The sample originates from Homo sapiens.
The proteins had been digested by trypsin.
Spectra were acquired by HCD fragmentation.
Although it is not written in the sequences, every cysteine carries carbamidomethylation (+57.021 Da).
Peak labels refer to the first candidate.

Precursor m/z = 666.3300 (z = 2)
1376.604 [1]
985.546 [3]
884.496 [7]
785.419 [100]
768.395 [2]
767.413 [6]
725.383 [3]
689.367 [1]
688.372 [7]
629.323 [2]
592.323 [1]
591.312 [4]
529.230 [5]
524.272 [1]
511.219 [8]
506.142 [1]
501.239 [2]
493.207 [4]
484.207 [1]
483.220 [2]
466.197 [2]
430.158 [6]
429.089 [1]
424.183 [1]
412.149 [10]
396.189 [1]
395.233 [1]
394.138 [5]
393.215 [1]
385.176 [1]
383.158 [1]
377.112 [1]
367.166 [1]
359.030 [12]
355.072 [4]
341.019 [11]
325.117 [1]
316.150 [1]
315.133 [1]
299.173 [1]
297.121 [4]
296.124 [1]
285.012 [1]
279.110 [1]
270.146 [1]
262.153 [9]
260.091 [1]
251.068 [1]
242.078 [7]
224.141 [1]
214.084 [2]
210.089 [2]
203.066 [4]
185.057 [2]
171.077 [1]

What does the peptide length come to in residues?
It contains 13 residues.

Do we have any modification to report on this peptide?
No modifications to list.

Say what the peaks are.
[(262.153, "y2+ +SR"), (591.312, "y5+ +SLE"), (688.372, "y6+ +P"), (785.419, "y7+ +P"), (393.215, "y7++"), (884.496, "y8+ +V"), (985.546, "y9+ +T"), (203.066, "b2+ +DS"), (260.091, "b3+ +G"), (767.413, "y7-H2O+"), (768.395, "y7-NH3+"), (185.057, "b2-H2O+"), (242.078, "b3-H2O+"), (430.158, "b5-H2O+"), (529.230, "b6-H2O+"), (395.233, "TVPP internal"), (524.272, "PPSLE internal")]

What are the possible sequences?
* DSGSTVPPSLESR: 99%

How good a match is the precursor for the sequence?
The error is +6.7 ppm, given a calculated m/z of 666.3255.